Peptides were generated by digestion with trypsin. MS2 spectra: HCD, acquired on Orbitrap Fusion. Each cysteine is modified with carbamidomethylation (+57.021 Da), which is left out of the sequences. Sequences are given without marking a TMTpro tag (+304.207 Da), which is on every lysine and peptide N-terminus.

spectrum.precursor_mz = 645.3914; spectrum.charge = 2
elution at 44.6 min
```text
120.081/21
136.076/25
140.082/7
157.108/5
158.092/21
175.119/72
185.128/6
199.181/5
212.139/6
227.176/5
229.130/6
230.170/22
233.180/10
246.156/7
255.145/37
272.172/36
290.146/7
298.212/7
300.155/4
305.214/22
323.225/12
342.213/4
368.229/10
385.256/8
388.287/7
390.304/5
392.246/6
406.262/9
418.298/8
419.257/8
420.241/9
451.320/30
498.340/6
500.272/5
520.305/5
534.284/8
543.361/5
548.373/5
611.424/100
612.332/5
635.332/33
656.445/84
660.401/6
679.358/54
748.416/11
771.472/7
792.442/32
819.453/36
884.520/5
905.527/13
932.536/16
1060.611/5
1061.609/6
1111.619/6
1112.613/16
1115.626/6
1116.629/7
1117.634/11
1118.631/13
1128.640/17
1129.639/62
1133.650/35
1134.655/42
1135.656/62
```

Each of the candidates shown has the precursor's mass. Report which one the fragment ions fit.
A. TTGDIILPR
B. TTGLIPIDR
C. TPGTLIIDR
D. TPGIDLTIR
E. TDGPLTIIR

Candidate A: TTGDIILPR. Matched b and y fragment ions: 10 for A, 5 for B, 4 for C, 3 for D and 4 for E.

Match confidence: 99%
Matched peaks: y1 (175.119) | y2 (272.172) | y3 (385.256) | y4 (498.340) | y5 (611.424) | y8 (884.520) | b1 (406.262) | b4 (679.358) | b5 (792.442) | b6 (905.527) | y1-H2O (157.108) | y1-NH3 (158.092) | y2-NH3 (255.145) | y3-NH3 (368.229) | intact tag (305.214)